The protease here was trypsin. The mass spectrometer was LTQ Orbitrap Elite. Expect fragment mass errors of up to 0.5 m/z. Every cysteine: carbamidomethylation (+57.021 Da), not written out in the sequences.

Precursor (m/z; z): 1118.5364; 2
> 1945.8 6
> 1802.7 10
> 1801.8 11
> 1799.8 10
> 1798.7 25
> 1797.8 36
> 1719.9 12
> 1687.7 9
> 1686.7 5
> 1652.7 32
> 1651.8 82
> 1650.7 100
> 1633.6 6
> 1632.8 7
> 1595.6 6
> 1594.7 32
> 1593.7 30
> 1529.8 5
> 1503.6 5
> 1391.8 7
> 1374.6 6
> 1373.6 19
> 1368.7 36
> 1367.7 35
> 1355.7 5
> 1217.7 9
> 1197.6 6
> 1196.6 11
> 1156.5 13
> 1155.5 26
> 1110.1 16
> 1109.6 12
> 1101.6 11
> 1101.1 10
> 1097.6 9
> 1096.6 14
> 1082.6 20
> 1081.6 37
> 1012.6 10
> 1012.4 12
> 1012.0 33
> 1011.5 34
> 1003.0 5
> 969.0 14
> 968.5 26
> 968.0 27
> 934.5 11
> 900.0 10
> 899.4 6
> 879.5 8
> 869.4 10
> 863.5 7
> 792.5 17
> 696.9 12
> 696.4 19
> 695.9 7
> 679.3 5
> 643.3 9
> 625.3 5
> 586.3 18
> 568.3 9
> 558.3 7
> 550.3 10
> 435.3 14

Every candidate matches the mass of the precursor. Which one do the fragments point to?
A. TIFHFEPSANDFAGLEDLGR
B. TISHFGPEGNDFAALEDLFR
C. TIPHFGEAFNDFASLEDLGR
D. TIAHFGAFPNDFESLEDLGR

B. b and y ions that find a matching peak: 3 for A, 22 for B, 3 for C and 5 for D.

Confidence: 0.99
Peak labels:
y3	435.3
y4	550.3
a5	558.3
b5-H2O	568.3
b5	586.3
b6-H2O	625.3
b6	643.3
y5	679.3
y6	792.5
y7	863.5
b8	869.4
y16^2	899.4
y8	934.5
y17^2	968.0
y18^2	1011.5
y9	1081.6
y9 M+1	1082.6
prec-H2O^2	1109.6
b11	1155.5
b11 M+1	1156.5
y10	1196.6
y10 M+1	1197.6
b13-H2O	1355.7
y12	1367.7
y12 M+1	1368.7
b13	1373.6
b13 M+1	1374.6
a15	1529.8
y14	1593.7
y14 M+1	1594.7
y15-H2O	1632.8
y15-H2O M+1	1633.6
y15	1650.7
y15 M+1	1651.8
b16	1686.7
y16	1797.8
y16 M+1	1798.7
b17	1801.8
b17 M+1	1802.7